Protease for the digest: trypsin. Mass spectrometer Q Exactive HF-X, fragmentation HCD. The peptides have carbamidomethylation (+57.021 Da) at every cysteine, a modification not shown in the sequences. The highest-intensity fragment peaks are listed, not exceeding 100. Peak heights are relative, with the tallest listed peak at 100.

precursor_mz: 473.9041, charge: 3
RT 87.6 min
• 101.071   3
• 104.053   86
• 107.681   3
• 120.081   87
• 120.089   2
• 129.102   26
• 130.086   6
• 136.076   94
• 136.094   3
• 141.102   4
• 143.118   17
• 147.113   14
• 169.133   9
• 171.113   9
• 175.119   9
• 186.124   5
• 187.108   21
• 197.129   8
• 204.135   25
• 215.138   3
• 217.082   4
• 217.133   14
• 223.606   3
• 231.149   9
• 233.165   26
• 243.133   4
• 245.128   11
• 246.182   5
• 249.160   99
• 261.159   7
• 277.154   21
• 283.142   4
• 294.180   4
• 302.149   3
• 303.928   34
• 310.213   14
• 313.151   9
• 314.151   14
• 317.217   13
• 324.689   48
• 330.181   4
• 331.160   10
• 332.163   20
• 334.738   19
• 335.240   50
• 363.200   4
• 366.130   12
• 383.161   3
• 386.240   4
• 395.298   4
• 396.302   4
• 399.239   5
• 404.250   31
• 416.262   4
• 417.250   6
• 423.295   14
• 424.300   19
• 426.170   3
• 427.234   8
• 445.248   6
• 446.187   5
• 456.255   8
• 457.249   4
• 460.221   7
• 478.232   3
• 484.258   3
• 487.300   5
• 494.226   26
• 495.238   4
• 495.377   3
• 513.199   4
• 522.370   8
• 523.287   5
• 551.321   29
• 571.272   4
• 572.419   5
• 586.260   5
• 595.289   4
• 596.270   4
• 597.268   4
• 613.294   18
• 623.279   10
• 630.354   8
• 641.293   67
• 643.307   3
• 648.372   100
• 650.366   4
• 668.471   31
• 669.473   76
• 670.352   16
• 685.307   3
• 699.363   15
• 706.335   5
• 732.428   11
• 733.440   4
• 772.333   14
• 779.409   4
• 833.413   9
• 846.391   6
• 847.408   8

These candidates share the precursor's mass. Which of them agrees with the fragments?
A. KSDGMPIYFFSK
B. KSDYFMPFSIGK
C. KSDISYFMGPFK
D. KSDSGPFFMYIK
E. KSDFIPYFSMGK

B fits best.

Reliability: 0.99
Peak assignments: [(147.113, "y1"), (204.135, "y2"), (317.217, "y3"), (404.250, "y4"), (551.321, "y5"), (648.372, "y6"), (324.689, "y6++"), (779.409, "y7"), (331.160, "b3"), (494.226, "b4"), (641.293, "b5"), (772.333, "b6"), (129.102, "y1-H2O"), (130.086, "y1-NH3"), (186.124, "y2-H2O"), (187.108, "y2-NH3"), (386.240, "y4-H2O"), (630.354, "y6-H2O"), (313.151, "b3-H2O"), (623.279, "b5-H2O"), (613.294, "a5"), (143.118, "internal-IG-CO"), (171.113, "internal-IG"), (217.133, "internal-PF-CO"), (245.128, "internal-PF"), (314.151, "internal-PFS-H2O"), (332.163, "internal-PFS"), (366.130, "internal-SDY"), (445.248, "internal-PFSI"), (513.199, "internal-SDYF"), (104.053, "Imm-M"), (120.081, "Imm-F"), (136.076, "Imm-Y")]